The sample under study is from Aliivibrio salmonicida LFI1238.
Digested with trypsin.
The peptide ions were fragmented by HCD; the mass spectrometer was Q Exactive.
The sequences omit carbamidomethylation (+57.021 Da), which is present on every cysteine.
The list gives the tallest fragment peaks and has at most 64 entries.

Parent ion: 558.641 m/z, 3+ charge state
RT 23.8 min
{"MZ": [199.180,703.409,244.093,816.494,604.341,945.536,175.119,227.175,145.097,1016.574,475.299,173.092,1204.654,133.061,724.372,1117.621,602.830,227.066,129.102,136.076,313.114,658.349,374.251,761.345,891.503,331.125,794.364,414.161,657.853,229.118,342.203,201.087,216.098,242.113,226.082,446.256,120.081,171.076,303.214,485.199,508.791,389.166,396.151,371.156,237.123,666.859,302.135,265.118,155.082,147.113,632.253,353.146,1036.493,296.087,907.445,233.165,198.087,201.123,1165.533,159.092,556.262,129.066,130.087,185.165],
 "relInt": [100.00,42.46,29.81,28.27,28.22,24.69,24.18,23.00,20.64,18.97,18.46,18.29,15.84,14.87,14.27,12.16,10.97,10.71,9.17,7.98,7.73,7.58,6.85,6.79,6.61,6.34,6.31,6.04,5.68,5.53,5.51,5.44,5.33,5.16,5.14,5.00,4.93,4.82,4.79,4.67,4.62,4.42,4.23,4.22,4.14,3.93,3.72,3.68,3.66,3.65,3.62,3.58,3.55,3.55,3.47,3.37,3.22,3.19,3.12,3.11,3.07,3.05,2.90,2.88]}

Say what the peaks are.
175.119 -> y1+ +R; 303.214 -> y2+ +K; 374.251 -> y3+ +A; 475.299 -> y4+ +T; 604.341 -> y5+ +E; 703.409 -> y6+ +V; 816.494 -> y7+ +I; 945.536 -> y8+ +E; 1016.574 -> y9+ +A; 508.791 -> y9++; 1117.621 -> y10+ +T; 1204.654 -> y11+ +S; 602.830 -> y11++; 666.859 -> y12++ +Q; 724.372 -> y13++ +D; 227.175 -> b2+ +LI; 342.203 -> b3+ +D; 657.853 -> y12-H2O++; 199.180 -> a2+; 198.087 -> internal QS-H2O; 201.087 -> internal AE; 201.123 -> internal ID-CO; 216.098 -> internal QS; 229.118 -> internal ID; 244.093 -> internal DQ; 302.135 -> internal TAE; 313.114 -> internal DQS-H2O; 331.125 -> internal DQS; 389.166 -> internal STAE; 658.349 -> y12-H2O++ iso1

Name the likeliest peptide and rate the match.
- LIDQSTAEIVETAKR (confidence 99%)
Probable second peptide in the scan: TAATYEEICAEMKR, charge 3, m/z 558.26; its peaks: 173.092 -> b2+; 794.364 -> y6+; 907.445 -> y7+; 1036.493 -> y8+; 1165.533 -> y9+